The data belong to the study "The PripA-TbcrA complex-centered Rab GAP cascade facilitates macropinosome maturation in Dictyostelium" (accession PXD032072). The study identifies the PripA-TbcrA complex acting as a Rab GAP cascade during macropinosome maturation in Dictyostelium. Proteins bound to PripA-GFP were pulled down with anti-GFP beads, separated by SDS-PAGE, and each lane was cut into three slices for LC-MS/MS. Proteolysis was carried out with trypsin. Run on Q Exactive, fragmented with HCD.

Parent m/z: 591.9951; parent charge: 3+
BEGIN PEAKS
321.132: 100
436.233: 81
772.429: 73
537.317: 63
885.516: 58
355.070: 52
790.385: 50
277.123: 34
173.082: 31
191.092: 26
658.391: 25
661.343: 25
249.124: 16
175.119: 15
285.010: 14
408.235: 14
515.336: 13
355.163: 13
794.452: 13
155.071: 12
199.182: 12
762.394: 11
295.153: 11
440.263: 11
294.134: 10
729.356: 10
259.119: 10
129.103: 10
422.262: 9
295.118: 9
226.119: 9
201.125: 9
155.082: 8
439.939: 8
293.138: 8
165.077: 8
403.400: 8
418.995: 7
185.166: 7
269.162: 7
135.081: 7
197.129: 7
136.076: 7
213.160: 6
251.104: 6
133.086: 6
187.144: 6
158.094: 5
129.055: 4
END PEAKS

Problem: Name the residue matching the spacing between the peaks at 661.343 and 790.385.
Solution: The match is glutamate (E): gap 129.042, residue mass 129.043.

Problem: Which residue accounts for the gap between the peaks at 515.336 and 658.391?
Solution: For a gap of 143.055, the match is glutamate (E) with methylation, with residue mass 143.058.

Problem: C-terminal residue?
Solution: R, that is, arginine.

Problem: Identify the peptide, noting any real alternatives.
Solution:
1. HQGLPQEVLNE(me)NLLR	90%

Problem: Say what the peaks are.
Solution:
* 158.094 = y_1-NH3
* 175.119 = y_1
* 295.153 = a_3
* 355.163 = PQE internal
* 408.235 = a_4
* 436.233 = b_4
* 515.336 = y_4
* 658.391 = y_5
* 661.343 = b_6
* 762.394 = a_7
* 772.429 = y_6
* 790.385 = b_7
* 885.516 = y_7

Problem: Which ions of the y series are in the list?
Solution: y1, y4, y5, y6 and y7.

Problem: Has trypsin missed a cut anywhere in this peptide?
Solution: Count: 0.

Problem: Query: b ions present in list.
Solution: b4, b6 and b7.